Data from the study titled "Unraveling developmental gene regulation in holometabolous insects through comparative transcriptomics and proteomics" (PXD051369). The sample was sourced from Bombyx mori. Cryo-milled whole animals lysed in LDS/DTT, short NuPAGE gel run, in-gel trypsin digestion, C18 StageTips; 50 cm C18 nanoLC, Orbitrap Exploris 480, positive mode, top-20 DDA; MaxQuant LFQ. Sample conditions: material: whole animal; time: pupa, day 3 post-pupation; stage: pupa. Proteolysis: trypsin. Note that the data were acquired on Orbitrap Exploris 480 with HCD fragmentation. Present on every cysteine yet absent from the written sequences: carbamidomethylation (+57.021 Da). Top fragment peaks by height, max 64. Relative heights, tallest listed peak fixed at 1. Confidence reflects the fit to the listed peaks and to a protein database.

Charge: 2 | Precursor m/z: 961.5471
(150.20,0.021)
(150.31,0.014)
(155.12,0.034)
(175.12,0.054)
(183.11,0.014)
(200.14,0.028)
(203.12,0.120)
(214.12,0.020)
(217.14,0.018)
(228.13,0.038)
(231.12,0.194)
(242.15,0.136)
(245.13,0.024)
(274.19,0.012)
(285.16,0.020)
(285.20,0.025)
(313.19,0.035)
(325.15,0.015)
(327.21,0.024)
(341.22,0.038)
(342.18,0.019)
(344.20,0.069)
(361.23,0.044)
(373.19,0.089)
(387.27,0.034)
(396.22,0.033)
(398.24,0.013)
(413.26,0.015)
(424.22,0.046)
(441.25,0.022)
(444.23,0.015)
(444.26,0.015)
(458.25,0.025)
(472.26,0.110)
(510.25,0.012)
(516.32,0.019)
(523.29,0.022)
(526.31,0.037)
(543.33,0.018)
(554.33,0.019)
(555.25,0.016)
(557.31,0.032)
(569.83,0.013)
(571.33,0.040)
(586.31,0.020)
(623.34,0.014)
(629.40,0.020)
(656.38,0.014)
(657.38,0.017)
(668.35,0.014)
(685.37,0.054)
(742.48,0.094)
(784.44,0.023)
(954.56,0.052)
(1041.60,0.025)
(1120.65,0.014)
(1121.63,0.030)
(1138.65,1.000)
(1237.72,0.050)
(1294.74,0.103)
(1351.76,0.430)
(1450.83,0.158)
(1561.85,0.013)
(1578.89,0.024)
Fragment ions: 175.12 y1; 200.14 int(QV-CO); 203.12 a2; 214.12 int(VGG); 217.14 int(ML-CO); 228.13 int(QV); 231.12 b2; 242.15 int(LQ); 245.13 int(ML); 274.19 y2; 285.16 int(QVG); 313.19 int(VGGV); 341.22 int(LQV); 342.18 int(QVGG); 344.20 b3; 373.19 int(MLQ); 387.27 y3; 398.24 int(LQVG); 472.26 b4; 516.32 y4; 543.33 a5; 569.83 y10^2; 571.33 b5; 623.34 int(PSPDII); 629.40 y5; 657.38 a7; 668.35 b7-NH3; 685.37 b7; 742.48 y6; 784.44 b8; 954.56 y8; 1041.60 y9; 1120.65 y10-H2O; 1121.63 y10-NH3; 1138.65 y10; 1237.72 y11; 1294.74 y12; 1351.76 y13; 1450.83 y14; 1561.85 y15-NH3; 1578.89 y15
Proposed sequence: VMLQVGGVPSPDIIELVR (99%)
Mods: none; Chemical formula: C86H148N22O25S; Theoretical neutral mass: 1921.0707 Da; Explained intensity: 86%; Backbone bonds with an ion: 15 of 17; Protein: N-acetylneuraminate lyase (A0A8R2R6R7); Residues the ladder does not order: V1-M2, P11-D12